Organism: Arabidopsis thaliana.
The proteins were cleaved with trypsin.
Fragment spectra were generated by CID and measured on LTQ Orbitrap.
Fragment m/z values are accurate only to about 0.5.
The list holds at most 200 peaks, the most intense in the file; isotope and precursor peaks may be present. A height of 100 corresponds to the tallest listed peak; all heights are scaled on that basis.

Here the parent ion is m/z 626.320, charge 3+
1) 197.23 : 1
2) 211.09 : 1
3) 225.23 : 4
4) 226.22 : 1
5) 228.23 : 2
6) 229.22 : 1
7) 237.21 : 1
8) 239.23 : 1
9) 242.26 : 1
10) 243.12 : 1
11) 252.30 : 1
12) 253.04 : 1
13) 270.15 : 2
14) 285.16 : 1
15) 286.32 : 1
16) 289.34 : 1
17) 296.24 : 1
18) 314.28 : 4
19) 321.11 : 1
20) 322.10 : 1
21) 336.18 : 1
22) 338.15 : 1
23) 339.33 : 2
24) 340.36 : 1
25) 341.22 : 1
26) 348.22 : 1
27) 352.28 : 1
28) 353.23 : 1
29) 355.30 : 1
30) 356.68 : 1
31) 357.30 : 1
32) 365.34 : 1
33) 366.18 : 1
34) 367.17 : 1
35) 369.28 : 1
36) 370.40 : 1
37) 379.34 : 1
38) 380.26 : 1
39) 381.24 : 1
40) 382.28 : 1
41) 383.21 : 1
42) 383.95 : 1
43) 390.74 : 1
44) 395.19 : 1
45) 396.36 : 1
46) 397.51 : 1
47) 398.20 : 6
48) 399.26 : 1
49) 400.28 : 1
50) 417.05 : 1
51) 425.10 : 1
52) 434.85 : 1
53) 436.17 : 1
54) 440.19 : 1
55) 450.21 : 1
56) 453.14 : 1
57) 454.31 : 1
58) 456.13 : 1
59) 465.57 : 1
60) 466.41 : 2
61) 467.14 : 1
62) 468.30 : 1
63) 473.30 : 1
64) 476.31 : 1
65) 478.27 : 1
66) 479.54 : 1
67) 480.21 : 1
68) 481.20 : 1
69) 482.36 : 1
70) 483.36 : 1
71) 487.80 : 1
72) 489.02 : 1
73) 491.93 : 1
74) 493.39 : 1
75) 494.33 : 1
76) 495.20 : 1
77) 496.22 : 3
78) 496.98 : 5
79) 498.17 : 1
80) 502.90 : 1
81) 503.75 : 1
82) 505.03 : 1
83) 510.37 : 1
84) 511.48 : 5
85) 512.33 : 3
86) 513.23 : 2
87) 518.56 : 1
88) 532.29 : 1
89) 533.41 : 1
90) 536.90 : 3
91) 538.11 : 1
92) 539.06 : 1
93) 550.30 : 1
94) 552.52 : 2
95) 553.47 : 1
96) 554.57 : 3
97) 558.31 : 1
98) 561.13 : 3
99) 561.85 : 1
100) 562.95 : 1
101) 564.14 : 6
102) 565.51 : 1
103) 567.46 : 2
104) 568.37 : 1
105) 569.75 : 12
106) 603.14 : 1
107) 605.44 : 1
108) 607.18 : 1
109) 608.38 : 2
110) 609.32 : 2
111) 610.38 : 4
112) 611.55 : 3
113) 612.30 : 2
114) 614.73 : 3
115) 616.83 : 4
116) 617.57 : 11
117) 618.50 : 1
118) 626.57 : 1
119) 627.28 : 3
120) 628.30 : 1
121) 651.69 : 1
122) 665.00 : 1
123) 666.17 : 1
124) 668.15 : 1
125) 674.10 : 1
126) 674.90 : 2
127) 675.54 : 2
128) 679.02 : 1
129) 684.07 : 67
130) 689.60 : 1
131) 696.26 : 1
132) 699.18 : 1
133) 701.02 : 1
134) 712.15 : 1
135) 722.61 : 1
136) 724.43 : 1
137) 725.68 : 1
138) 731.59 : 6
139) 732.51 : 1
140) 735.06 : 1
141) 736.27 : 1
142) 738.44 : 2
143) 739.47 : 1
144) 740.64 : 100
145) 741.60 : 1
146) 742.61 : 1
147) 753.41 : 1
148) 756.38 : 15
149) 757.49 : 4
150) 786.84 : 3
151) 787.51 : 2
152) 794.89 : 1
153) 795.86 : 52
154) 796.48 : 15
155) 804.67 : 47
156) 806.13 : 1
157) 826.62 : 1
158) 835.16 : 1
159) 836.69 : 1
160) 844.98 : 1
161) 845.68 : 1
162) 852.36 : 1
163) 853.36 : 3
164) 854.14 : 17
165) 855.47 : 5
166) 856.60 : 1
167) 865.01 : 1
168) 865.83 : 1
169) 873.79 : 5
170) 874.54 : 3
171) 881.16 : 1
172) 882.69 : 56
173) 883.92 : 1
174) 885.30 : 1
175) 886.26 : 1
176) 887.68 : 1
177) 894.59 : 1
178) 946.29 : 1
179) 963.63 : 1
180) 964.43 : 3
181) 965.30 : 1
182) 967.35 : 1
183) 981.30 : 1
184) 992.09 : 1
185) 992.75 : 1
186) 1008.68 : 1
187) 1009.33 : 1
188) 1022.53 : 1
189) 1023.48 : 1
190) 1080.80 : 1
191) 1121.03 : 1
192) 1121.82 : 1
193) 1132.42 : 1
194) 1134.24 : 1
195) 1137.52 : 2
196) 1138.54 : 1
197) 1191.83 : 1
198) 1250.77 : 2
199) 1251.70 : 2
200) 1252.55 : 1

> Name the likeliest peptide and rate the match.
IGVQLDGSDHVEPLQNR [0.99]

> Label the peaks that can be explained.
b4+	398.20
b4+ isotope	399.26
y8++	496.98
b5+	511.48
y9++	554.57
b11++	561.13
y15+++	569.75
b6-H2O+	608.38
y5-NH3+	610.38
b12-H2O++	616.83
y11-H2O++ or b12-NH3++	617.57
y12++	684.07
y13++	740.64
y6+	756.38
y6+ isotope	757.49
y14-H2O++ or y14-NH3++	795.86
y14++	804.67
y15++	854.14
y7+	855.47
y7+ isotope	856.60
y16++	882.69

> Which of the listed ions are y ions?
y6, y7, y8, y9, y12, y13, y14, y15 and y16.

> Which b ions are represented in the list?
b4, b5 and b11.